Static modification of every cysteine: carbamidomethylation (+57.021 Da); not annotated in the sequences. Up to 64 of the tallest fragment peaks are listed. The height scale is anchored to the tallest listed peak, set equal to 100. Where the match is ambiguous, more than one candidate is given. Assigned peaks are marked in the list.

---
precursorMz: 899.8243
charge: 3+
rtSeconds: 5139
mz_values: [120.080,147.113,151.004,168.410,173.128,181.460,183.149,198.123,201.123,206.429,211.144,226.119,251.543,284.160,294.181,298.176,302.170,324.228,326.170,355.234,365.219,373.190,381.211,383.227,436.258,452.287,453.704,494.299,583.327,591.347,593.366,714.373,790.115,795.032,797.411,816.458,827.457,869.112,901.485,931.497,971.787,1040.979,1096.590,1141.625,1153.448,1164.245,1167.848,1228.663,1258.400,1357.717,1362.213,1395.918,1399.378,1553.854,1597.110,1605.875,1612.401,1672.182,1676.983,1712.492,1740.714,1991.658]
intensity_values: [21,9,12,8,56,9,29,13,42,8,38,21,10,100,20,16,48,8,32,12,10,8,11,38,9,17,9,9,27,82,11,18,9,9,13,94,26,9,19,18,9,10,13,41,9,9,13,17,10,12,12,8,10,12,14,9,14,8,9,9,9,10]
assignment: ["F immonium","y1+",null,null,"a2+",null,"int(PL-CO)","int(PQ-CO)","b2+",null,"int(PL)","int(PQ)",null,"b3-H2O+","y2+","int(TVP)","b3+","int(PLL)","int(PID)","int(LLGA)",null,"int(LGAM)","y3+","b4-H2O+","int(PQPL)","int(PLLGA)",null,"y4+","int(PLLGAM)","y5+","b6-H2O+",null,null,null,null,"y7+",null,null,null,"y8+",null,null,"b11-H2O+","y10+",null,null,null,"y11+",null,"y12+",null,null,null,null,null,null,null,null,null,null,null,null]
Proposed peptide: SLTVPLLGAMMLLESPIDPQPLSFK (confidence 99%)
Formula: C124H205N27O35S2
Precursor mass error: -0.8 ppm
Backbone bonds with an ion: 12 of 24
Protein's organism: Homo sapiens
Order not shown by the fragments: S1-L2, V4-L13, P16-I17, P19-Q20

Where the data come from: The sample was sourced from Homo sapiens. Sample details: clinical group: histologically normal; time: adult; material: monocytes; extract: basic reversed-phase peptide fractionation; method: basic reversed-phase fractionation, LTQ Orbitrap Elite; fraction: 06. Fragmentation was carried out by HCD.